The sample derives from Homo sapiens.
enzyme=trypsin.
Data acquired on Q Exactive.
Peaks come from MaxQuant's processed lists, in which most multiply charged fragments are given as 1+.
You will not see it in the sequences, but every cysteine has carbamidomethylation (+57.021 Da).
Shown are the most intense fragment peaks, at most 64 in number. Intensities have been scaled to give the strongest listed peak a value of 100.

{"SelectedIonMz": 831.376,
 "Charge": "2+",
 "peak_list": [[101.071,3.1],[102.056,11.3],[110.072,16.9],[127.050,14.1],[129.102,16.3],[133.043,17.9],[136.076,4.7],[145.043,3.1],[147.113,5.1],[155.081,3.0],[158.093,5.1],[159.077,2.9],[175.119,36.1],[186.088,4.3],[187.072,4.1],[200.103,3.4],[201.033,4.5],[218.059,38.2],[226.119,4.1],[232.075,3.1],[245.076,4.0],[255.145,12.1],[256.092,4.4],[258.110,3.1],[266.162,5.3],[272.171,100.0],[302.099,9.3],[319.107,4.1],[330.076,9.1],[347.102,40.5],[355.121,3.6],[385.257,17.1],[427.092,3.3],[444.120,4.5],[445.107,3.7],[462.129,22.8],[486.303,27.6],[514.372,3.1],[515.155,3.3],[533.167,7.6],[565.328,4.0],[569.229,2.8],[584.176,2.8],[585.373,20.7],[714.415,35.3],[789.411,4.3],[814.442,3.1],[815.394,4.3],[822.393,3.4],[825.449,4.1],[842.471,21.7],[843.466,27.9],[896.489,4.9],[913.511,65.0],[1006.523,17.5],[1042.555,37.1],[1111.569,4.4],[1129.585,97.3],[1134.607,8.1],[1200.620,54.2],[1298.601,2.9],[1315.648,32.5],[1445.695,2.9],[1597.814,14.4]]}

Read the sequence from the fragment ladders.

A precursor at m/z 831.376 with charge 2+ means a neutral mass of 1660.737 Da.

Reading from the C-terminal end, the y series starts at water plus a proton (19.018):
y1 175.119: +156.101 = R
y2 272.171: +97.052 = P
y3 385.257: +113.086 = L/I
y4 486.303: +101.046 = T
y5 585.373: +99.070 = V
y6 714.415: +129.042 = E
y7 842.471: +128.056 = Q
y8 913.511: +71.040 = A
y9 1042.555: +129.044 = E
y10 1129.585: +87.030 = S
y11 1200.620: +71.035 = A
y12 1315.648: +115.028 = D
MH+ - last y ion: 346.10 = a gap consistent with C(+57.02) + W

b ladder as read from the N-terminus, with a proton (1.007) as the base:
b2 218.059: +217.052 = a gap consistent with C(+57.02) + G
b3 347.102: +129.043 = E
b4 462.129: +115.027 = D
b5 533.167: +71.038 = A

Partial sequence: <gap 217.052>EDASEAQEVTLPR. I and L are not distinguished.

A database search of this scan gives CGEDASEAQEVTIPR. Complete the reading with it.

217.052 = C[+57.0215]G (calculated 217.052)
Calculated mass 1660.736 Da; observed 1660.737 Da.

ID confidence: 99%
Annotation:
175.119	y_1
272.171	y_2
385.257	y_3
486.303	y_4
585.373	y_5
714.415	y_6
842.471	y_7
913.511	y_8
1042.555	y_9
1129.585	y_10
1200.620	y_11
1315.648	y_12
218.059	b_2
347.102	b_3
462.129	b_4
533.167	b_5
158.093	y_1-NH3
255.145	y_2-NH3
825.449	y_7-NH3
896.489	y_8-NH3
1111.569	y_10-H2O
444.120	b_4-H2O
515.155	b_5-H2O
133.043	a_1
319.107	a_3
159.077	int AS
187.072	int GE
200.103	int AQ
245.076	int ED
258.110	int QE
302.099	int GED
101.071	Q immonium
102.056	E immonium